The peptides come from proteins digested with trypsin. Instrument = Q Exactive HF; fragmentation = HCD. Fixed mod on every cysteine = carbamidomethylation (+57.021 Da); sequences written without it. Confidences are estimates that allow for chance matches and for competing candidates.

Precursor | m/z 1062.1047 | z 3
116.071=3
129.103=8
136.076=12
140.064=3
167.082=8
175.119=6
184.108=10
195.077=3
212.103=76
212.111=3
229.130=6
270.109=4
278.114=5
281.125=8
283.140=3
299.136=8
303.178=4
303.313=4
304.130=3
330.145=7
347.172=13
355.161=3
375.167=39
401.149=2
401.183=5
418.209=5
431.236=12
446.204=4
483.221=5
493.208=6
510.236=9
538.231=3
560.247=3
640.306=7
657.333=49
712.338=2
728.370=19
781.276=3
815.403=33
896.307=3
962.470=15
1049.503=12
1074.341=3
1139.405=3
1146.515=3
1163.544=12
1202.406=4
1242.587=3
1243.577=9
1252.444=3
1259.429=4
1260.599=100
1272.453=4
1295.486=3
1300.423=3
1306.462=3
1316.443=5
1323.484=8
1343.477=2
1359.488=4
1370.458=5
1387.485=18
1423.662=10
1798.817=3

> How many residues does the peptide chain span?
A total of 28 residues.

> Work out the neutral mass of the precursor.
Neutral mass: 3183.292 Da; formula: (m/z − 1.00728) × 3.

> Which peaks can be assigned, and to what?
y1 at 175.119, y2 at 303.178, y3 at 431.236, y5 at 657.333, y6 at 728.370, y7 at 815.403, y8 at 962.470, y9 at 1049.503, y10 at 1163.544, y11 at 1260.599, y12 at 1423.662, y12^2 at 712.338, b3 at 270.109, b4 at 401.149, b9 at 1074.341, b10 at 1202.406, b11 at 1259.429, b12 at 1316.443, b13 at 1387.485, y5-17 at 640.306, y10-17 at 1146.515, y11-18 at 1242.587, y11-17 at 1243.577, b7-64 at 781.276, b8-64 at 896.307, b12-64 at 1252.444, b13-64 at 1323.484, b13-17 at 1370.458, a13 at 1359.488, internal PN-28 at 184.108, internal PN at 212.103, internal NY at 278.114, internal PNS-18 at 281.125, internal APN at 283.140, internal PNS at 299.136, internal PEQ at 355.161, internal PNY at 375.167, internal APNY at 446.204, internal PEQQ at 483.221, internal PNYY at 538.231, immonium Y at 136.076

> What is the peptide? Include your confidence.
DGPMCM[Oxidation]HDNQGGAPNYYPNSFSAPEQQR
Reliability: 95%

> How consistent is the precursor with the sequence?
Calculation gives m/z 1062.1029, hence an error of +1.7 ppm.

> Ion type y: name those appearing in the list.
y1, y2, y3, y5, y6, y7, y8, y9, y10, y11 and y12.